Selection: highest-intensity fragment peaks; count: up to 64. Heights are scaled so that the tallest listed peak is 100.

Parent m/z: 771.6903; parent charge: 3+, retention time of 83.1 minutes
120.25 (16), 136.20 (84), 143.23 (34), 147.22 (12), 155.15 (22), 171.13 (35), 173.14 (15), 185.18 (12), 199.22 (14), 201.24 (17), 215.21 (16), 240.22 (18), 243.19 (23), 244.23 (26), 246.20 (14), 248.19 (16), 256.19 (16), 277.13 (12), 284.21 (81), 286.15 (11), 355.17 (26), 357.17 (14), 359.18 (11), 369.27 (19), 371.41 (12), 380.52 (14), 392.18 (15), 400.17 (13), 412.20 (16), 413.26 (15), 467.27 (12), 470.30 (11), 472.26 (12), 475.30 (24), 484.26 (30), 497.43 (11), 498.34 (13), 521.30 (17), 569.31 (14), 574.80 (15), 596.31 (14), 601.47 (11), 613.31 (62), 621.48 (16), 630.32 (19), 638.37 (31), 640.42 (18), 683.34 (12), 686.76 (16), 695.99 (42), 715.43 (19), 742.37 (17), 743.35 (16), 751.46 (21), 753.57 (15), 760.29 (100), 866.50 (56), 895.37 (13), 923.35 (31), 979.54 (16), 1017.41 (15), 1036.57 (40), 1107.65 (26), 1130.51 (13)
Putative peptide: (+26.02)-VNEDEM(+15.99)YPGEAGIDIYNLTK - 90%
Calculated mass: 2312.0518 Da
Backbone bonds with an ion: 15 of 19
Precursor neutral mass: 2312.049 Da
Order not fixed by the main ion series: V1-N2, P8-E10, N17-L18
Assignments:
mz,ion
136.20,imm(Y)
147.22,y1
240.22,b2
248.19,y2
369.27,b3
475.30,y4
484.26,b4
613.31,b5
630.32,b11-H2O 2+
638.37,y5
695.99,y13 2+
715.43,b13-H2O 2+
742.37,b6-H2O
751.46,y6
760.29,b6
866.50,y7
895.37,a7
923.35,b7
979.54,y8
1036.57,y9
1107.65,y10

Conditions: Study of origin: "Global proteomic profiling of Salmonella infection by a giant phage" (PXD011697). Recorded for this sample: organism: Salmonella enterica serovar Typhimurium; material: cells; medium: M9CA medium with glucose. Digestion was done with trypsin. Spectrometer: Orbitrap Fusion Lumos. Expect fragment mass errors of up to 0.5 m/z.